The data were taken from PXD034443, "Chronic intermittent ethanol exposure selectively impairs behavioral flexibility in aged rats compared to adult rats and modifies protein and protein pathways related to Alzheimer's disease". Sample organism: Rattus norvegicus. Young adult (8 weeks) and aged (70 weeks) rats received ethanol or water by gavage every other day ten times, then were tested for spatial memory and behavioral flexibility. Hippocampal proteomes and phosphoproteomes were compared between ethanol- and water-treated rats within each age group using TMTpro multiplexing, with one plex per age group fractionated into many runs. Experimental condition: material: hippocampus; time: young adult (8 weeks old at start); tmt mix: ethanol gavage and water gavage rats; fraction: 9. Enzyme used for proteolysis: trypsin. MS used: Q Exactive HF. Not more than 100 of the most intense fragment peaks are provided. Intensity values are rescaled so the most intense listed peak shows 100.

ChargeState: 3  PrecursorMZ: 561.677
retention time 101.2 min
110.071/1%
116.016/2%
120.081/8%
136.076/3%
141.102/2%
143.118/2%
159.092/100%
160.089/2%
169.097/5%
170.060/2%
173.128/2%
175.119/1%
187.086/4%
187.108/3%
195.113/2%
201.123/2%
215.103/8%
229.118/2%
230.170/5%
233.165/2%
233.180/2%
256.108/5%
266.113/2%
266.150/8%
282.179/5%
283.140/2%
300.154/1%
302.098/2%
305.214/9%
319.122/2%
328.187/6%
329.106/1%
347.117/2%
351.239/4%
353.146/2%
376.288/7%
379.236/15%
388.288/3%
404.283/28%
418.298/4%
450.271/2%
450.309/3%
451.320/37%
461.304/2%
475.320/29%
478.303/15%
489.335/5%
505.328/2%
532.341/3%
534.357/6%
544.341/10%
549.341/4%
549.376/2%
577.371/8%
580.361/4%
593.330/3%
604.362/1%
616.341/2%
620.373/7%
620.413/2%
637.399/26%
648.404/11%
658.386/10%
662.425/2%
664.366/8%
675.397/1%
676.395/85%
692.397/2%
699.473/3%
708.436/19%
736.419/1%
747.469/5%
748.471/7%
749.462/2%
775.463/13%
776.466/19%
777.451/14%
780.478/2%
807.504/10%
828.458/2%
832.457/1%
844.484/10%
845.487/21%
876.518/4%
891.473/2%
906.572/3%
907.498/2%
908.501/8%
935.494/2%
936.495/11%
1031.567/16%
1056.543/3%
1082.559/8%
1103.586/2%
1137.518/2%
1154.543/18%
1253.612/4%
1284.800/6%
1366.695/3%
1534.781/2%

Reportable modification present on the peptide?
Yes, it is modified: a TMTpro tag on K13.

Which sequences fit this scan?
VDLAPPALVVAWK[+304.2071] (prob. 99%)

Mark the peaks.
imm. W at 159.092; a2 at 187.108; b2 at 215.103; APP internal at 266.150; LAP internal at 282.179; DLA internal at 300.154; cleaved tag at 305.214; b3 at 328.187; LAPP internal at 379.236; y1 at 451.320; PPALV internal at 478.303; PPALVV internal at 577.371; b6 at 593.330; y2-NH3 at 620.373; y2 at 637.399; b7 at 664.366; y3 at 708.436; b8 at 777.451; y4 at 807.504; b9 at 876.518; y5 at 906.572; y9 at 1284.800

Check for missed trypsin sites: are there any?
No.

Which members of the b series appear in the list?
b2, b3, b6, b7, b8 and b9.